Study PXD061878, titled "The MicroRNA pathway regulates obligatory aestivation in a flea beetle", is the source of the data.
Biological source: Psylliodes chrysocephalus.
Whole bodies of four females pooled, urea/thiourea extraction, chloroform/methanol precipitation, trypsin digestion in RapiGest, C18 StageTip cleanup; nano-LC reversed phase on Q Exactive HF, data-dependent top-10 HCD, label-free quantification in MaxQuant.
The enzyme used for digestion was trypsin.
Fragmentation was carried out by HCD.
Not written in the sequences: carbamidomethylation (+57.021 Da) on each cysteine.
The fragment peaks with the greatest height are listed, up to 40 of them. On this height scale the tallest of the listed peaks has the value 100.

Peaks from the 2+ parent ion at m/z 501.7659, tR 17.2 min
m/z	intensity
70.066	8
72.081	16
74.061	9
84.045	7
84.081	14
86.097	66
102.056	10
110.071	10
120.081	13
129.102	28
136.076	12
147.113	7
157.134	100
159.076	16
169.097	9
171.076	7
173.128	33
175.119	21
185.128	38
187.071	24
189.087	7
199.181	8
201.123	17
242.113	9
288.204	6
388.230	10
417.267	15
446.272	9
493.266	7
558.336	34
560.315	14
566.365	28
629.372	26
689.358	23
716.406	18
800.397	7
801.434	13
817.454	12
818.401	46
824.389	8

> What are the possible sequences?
{"AIEENGTLR": "high"}

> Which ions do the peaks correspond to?
175.12 y1
288.20 y2
446.27 y4
560.32 y5
689.36 y6
818.40 y7
185.13 b2
800.40 y7-H2O
157.13 a2
159.08 internal GT
74.06 immonium T
84.05 immonium E-H2O
86.10 immonium L/I
102.06 immonium E

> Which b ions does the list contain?
b2.